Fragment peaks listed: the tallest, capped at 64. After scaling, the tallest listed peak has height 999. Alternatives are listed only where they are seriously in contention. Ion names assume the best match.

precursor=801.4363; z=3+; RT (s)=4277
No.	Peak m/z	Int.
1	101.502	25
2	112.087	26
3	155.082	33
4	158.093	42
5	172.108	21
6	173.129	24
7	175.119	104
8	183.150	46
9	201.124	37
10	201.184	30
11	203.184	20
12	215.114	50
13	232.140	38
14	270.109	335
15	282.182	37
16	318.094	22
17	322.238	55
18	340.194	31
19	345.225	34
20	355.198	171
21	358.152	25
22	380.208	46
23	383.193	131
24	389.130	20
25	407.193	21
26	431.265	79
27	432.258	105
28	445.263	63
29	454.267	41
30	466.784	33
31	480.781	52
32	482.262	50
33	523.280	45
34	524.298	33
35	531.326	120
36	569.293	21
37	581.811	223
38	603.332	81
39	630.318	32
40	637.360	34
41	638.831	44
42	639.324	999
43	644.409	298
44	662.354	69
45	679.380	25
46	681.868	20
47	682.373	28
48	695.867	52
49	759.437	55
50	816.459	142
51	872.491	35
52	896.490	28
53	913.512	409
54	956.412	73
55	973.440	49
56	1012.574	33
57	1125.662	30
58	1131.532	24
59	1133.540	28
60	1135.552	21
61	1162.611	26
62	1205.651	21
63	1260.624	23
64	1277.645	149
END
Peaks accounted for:
175.119 → y(1)
232.140 → y(2)
345.225 → y(3)
432.258 → y(4)
531.326 → y(5)
644.409 → y(6)
759.437 → y(7)
816.459 → y(8)
913.512 → y(9)
1012.574 → y(10)
1125.662 → y(11)
523.280 → b(1)
679.380 → b(2)
340.194 → b(2)^2+
445.263 → b(4)^2+
480.781 → b(5)^2+
524.298 → b(6)^2+
1162.611 → b(7)
581.811 → b(7)^2+
1277.645 → b(8)
639.324 → b(8)^2+
695.867 → b(9)^2+
158.093 → y(1)-NH3
215.114 → y(2)-NH3
896.490 → y(9)-NH3
662.354 → b(2)-NH3
872.491 → b(4)-NH3
1260.624 → b(8)-NH3
630.318 → b(8)-H2O^2+
155.082 → PG internal
173.129 → SI-CO internal
201.124 → SI internal
270.109 → PGD internal
282.182 → PIA internal
318.094 → SDD internal
383.193 → PGDI internal
389.130 → ASDD internal
482.262 → PGDIV internal
569.293 → PGDIVS internal
112.087 → R-NH3 immonium
Hits:
1) [iTRAQ8plex]-W[Dioxidation]RPIASDDIVPGDIVSIGR, very likely, 90%
Error: -1.6 ppm; Matched intensity: 80%; Bond coverage: 17 of 18; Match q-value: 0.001; Neutral mass: 2401.287 Da

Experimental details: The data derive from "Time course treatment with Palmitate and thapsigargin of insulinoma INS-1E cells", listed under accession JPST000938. Species sampled: Rattus rattus. Sample details: material: INS-1E insulinoma cells; strain: INS-1E. For digestion, trypsin was used. Instrument and fragmentation method: LTQ Orbitrap Velos, HCD.